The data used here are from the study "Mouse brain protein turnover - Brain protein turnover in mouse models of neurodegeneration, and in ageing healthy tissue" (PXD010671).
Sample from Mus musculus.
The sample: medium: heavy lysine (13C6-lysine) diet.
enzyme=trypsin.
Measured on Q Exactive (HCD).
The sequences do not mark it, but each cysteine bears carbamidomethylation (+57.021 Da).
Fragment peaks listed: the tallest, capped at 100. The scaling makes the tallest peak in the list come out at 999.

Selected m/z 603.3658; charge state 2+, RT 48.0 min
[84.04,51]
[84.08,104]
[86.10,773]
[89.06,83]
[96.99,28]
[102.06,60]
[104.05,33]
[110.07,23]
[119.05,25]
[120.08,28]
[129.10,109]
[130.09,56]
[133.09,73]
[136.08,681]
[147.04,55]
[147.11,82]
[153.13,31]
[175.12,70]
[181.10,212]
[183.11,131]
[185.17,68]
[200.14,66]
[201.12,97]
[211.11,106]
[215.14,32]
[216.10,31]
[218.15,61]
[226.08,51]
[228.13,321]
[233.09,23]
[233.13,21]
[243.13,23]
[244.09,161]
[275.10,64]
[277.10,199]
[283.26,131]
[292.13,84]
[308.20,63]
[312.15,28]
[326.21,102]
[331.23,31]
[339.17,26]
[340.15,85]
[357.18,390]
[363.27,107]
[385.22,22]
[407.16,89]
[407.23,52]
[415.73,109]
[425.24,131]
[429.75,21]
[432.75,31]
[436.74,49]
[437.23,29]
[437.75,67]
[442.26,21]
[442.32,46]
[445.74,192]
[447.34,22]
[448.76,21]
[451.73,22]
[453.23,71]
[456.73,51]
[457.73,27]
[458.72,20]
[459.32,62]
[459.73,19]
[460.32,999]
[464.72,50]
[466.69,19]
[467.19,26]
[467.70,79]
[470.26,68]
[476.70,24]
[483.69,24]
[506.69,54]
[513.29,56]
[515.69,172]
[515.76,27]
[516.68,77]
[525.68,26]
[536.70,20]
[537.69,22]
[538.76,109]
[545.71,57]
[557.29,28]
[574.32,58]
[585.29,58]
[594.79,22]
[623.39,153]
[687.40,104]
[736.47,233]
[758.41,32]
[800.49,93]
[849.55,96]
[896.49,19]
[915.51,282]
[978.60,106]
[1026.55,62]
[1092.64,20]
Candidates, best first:
1. LNEILYPPLK(+6.02) [99%]
Calculated monoisotopic mass: 1204.7163 Da
Mass error: +0.6 ppm
Bonds covered: 8 of 9
Identified fragments: 153.13 y_1+ +K(+6.02) | 363.27 y_3+ +PL | 460.32 y_4+ +P | 623.39 y_5+ +Y | 736.47 y_6+ +L | 849.55 y_7+ +I | 978.60 y_8+ +E | 1092.64 y_9+ +N | 228.13 b_2+ +LN | 357.18 b_3+ +E | 470.26 b_4+ +I | 211.11 b_2-NH3+ | 339.17 b_3-H2O+ | 340.15 b_3-NH3+ | 453.23 b_4-NH3+ | 200.14 a_2+ | 215.14 int EI-CO | 216.10 int NE-CO | 226.08 int NE-H2O | 243.13 int EI | 244.09 int NE | 308.20 int PPL | 84.04 Imm-E-H2O | 86.10 Imm-L/I | 102.06 Imm-E | 136.08 Imm-Y